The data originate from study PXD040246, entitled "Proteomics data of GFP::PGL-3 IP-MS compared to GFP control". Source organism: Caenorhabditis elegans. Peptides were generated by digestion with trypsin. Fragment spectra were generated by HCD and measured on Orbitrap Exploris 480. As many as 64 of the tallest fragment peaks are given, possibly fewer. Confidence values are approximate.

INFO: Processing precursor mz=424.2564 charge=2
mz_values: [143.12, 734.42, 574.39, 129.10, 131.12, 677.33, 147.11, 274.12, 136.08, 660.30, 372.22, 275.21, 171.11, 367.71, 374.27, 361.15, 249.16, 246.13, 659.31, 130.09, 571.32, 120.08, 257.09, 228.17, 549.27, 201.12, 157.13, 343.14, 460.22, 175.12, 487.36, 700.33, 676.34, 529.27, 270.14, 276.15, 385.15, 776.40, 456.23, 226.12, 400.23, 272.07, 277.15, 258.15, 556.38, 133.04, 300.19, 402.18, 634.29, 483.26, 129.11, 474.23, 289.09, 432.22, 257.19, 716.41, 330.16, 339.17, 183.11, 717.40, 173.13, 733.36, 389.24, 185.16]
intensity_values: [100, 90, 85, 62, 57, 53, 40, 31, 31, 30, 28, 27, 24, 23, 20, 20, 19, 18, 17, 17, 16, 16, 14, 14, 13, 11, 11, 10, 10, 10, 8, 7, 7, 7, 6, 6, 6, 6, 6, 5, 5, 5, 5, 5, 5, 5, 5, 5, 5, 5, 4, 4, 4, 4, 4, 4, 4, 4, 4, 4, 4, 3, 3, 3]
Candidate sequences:
1. LC(+57.02)SIVKK (prob. 0.99)
Mods: carbamidomethylation on C2
Chemical formula: C37H70N10O10S
Theoretical neutral mass: 846.4997 Da
Precursor error: -1.7 ppm
Share of listed intensity explained: 46%
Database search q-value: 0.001
From protein: Small ribosomal subunit protein eS1 (rps-3A, P48154)
Location: 108-114
Measured neutral mass: 846.498 Da
Order not shown by the fragments: none
Ions assigned: 147.11: y1 +K; 275.21: y2 +K; 374.27: y3 +V; 487.36: y4 +I; 574.39: y5 +S; 734.42: y6 +C(+57.02); 367.71: y6^2; 274.12: b2 +LC(+57.02); 361.15: b3 +S; 474.23: b4 +I; 129.10: y1-H2O; 130.09: y1-NH3; 257.19: y2-H2O; 556.38: y5-H2O; 716.41: y6-H2O; 717.40: y6-NH3; 343.14: b3-H2O; 456.23: b4-H2O; 246.13: a2; 300.19: int. SIV; 460.22: int. C(+57.02)SIV; 133.04: imm(C(cam))